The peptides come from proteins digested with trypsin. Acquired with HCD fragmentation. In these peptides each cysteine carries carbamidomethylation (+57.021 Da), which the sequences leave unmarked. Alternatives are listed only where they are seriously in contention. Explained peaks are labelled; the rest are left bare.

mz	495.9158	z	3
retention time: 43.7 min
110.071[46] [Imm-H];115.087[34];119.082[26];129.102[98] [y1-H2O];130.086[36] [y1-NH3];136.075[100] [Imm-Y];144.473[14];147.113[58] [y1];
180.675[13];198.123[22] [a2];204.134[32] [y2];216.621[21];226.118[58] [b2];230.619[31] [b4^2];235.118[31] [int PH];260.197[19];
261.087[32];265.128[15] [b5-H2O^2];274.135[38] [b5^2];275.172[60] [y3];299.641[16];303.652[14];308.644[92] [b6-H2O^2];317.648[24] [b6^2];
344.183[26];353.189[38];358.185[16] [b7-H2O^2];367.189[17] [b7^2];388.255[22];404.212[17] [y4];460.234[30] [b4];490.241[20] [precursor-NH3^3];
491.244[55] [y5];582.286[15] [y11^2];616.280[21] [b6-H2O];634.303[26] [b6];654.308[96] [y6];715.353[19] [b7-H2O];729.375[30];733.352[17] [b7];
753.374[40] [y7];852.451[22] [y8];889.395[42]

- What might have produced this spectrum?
  PQPHSSVVYSEAGK, firm, 99%

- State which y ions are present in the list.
  y1, y2, y3, y4, y5, y6, y7, y8 and y11.

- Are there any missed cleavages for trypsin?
  No missed sites.

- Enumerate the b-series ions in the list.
  b2, b4, b5, b6 and b7.

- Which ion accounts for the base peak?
  The signal at m/z 136.075 corresponds to Imm-Y, namely the immonium ion of tyrosine.